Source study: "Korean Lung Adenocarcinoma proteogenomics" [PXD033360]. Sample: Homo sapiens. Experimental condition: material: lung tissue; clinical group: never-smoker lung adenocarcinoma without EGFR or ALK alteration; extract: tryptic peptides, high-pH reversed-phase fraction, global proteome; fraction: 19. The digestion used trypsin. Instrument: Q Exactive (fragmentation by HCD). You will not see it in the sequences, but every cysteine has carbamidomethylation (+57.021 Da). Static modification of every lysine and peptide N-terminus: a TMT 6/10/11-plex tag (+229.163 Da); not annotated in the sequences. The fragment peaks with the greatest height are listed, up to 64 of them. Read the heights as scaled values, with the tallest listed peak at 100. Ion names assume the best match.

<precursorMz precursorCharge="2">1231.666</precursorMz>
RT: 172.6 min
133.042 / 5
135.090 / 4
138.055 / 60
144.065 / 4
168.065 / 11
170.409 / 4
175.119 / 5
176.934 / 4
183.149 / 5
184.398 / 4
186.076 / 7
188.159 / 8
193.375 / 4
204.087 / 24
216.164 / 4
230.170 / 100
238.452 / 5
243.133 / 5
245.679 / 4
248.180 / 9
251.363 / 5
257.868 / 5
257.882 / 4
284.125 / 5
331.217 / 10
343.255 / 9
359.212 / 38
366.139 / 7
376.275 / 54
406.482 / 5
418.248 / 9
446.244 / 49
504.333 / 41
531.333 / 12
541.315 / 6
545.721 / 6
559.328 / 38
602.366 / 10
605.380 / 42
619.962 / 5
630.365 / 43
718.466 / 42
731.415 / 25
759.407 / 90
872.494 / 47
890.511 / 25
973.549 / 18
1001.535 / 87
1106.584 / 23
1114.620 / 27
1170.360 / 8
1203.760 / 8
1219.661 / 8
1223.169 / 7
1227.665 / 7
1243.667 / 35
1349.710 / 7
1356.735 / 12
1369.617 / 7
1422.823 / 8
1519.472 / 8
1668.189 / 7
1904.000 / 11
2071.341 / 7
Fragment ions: 376.275 = y1 +K | 504.333 = y2 +Q | 605.380 = y3 +T | 718.466 = y4 +I | 890.511 = y6 +GD | 1106.584 = y8 +SE | 1219.661 = y9 +L | 1904.000 = y15 | 359.212 = b1 +E | 446.244 = b2 +S | 559.328 = b3 +L | 630.365 = b4 +A | 759.407 = b5 +E | 872.494 = b6 +L | 1001.535 = b7 +E | 1114.620 = b8 +L | 1243.667 = b9 +E | 1356.735 = b10 +L | 541.315 = b3-H2O | 331.217 = a1 | 418.248 = a2 | 531.333 = a3 | 602.366 = a4 | 731.415 = a5 | 243.133 = internal-EL | 230.170 = intact tag
Match: ESLAELELELSEGDITQK (confident, 99%)
Mods: only the fixed ones
Elemental formula: C101[13C]8H182N22[15N]2O39
Matched intensity: 74%
Bond coverage: 15 of 17
From protein: Disco-interacting protein 2 homolog A (DIP2A, Q14689)
Taxon: Homo sapiens
Observed mass: 2461.317 Da
Residues the ladder does not order: S11-E12, G13-D14